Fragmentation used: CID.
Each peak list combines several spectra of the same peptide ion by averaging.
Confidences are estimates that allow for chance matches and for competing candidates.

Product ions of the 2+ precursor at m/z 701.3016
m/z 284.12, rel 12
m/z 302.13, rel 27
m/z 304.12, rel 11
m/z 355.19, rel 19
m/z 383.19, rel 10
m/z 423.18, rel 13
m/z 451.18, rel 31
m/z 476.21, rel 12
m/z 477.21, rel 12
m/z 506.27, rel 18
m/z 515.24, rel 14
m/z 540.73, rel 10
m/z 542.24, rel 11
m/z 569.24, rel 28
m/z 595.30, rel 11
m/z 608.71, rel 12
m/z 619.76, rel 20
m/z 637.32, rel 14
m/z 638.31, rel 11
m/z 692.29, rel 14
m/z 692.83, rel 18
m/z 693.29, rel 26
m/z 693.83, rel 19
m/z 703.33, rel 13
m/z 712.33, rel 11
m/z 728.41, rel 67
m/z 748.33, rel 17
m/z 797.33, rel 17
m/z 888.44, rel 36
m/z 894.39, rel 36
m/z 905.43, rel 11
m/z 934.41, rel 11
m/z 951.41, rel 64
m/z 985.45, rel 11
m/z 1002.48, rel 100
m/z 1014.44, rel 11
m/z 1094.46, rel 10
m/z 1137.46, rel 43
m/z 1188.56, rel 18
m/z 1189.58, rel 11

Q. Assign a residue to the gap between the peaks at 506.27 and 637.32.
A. The residue matching the gap of 131.05 is methionine (M), residue mass 131.04.

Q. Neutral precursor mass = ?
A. Mass (neutral) 1400.589 Da, computed as (m/z − 1.00728) × 2.

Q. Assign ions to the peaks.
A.
506.27  y4
637.32  y5 +M
797.33  y6 +C[Carbamidomethyl]
894.39  y7 +P
951.41  y8 +G
476.21  y8++
540.73  y9++ +E
1137.46  y10 +G
569.24  y10++
619.76  y11++ +T
451.18  b4
934.41  y8-NH3
304.12  b3-H2O
423.18  a4
692.29  p-H2O++
284.12  int. EGP
638.31  y5 isotope

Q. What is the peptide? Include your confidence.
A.
1) YTGEGPC[Carbamidomethyl]MMSIR (confident)

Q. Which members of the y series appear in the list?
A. y4, y5, y6, y7, y8, y9, y10 and y11.

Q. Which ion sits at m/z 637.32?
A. The peak at m/z 637.32 belongs to y5, i.e. the last 5 residues (MMSIR), charge 1+.

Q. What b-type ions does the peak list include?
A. b4.